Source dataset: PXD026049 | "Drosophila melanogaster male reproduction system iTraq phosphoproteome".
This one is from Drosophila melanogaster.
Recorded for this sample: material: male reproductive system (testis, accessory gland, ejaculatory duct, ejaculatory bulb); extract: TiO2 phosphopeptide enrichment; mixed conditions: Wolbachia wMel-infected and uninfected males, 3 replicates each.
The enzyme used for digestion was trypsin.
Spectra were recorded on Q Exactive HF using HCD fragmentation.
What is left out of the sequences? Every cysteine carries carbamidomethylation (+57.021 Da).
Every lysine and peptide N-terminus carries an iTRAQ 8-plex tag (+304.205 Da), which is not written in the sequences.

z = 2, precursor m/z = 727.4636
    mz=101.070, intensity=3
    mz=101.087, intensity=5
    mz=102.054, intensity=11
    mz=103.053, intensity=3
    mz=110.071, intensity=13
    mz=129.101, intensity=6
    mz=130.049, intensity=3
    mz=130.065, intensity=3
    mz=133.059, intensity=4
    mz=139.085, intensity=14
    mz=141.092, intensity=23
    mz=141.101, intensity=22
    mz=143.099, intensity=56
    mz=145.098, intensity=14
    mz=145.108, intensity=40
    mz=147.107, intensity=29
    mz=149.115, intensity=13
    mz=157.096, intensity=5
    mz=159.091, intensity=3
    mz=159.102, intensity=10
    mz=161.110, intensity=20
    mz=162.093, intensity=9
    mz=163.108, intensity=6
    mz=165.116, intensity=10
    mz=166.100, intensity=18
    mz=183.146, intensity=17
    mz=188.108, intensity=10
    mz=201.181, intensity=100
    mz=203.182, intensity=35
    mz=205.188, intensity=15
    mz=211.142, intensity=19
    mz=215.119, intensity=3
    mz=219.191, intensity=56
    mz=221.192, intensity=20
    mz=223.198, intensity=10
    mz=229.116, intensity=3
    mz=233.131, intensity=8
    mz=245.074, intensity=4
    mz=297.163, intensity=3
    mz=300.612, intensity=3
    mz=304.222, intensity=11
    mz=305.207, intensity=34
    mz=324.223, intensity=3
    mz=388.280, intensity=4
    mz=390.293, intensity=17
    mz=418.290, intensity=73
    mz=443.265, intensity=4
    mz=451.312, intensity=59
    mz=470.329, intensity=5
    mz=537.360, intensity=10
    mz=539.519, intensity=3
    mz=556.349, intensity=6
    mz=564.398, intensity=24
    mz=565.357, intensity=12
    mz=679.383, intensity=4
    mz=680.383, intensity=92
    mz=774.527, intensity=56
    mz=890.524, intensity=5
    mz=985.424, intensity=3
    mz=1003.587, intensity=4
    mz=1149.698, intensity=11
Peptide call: LFDPIIK
Reliability: probable
Modifications: only the fixed ones | Theoretical neutral mass: 1452.9166 Da | Mass error: -2.7 ppm | Explained intensity: 35% | Bond coverage: 5 of 6 | Neutral mass: 1452.913 Da | Order taken from the database: P4-I5
Assigned peaks: {"y1": 451.31, "y2": 564.40, "y4": 774.53, "b1": 418.29, "b2": 565.36, "b3": 680.38, "b5": 890.52, "a1": 390.29, "a2": 537.36, "internal PII": 324.22, "cleaved tag": 305.21}